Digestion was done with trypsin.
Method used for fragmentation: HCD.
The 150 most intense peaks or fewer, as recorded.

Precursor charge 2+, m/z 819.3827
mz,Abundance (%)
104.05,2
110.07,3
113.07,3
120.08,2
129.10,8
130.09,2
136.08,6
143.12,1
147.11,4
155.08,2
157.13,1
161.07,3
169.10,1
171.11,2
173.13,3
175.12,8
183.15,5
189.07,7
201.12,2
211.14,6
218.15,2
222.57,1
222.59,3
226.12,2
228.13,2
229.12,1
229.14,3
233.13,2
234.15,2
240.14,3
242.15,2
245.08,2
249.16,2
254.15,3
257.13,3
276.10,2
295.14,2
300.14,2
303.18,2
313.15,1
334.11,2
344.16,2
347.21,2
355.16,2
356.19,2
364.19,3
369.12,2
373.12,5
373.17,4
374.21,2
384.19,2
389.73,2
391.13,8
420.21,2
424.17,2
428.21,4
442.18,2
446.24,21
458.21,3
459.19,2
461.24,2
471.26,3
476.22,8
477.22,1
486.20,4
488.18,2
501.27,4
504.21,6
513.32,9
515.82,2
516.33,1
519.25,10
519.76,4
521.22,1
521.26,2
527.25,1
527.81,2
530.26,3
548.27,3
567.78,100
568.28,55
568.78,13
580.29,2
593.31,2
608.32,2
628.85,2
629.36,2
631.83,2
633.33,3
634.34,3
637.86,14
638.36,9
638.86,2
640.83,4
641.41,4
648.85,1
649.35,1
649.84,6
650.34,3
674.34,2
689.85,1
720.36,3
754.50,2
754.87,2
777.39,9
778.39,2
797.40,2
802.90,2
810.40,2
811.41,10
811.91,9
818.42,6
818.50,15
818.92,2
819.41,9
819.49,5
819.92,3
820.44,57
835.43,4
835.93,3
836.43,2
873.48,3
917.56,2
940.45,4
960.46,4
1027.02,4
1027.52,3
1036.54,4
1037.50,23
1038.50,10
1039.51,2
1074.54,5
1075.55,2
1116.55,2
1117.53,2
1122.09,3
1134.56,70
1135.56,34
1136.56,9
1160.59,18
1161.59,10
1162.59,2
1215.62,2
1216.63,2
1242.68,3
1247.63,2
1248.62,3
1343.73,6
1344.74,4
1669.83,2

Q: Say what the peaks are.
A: 567.78: y_11(2+); 1134.56: y_11; 568.28: y_11(2+)+i; 1135.56: y_11+i; 1037.50: y_10; 568.78: y_11(2+)+2i; 1038.50: y_10+i; 519.25: y_10(2+); 1136.56: y_11+2i; 777.39: y_8; 175.12: y_1; 391.13: b_4; 476.22: a_5; 189.07: b_2; 136.08: imm Y; 504.21: b_5; 211.14: internal LP; 183.15: internal LP-28; 373.12: b_4-18; 940.45: y_9; 519.76: y_10(2+)+i; 486.20: b_5-18; 161.07: a_2; 720.36: y_7; 471.26: internal LPPY; 633.33: y_6; 778.39: y_8+i; 228.13: internal VQ; 1117.53: y_11-17; 201.12: internal DL-28; 1247.63: y_12; 303.18: y_2; 276.10: b_3; 334.11: internal MSD; 1039.51: y_10+2i; 1116.55: y_11-18; 104.05: imm M; 229.12: internal DL; 477.22: a_5+i

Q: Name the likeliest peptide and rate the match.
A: GMSDLPPYGSGSSVQR
P(correct): 0.99

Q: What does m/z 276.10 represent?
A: At m/z 276.10 the ion is b_3, which denotes the first 3 residues (GMS), charge 1+.

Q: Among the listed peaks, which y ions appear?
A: y1, y2, y6, y7, y8, y9, y10, y11 and y12.

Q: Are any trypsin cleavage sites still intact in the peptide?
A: No site was missed.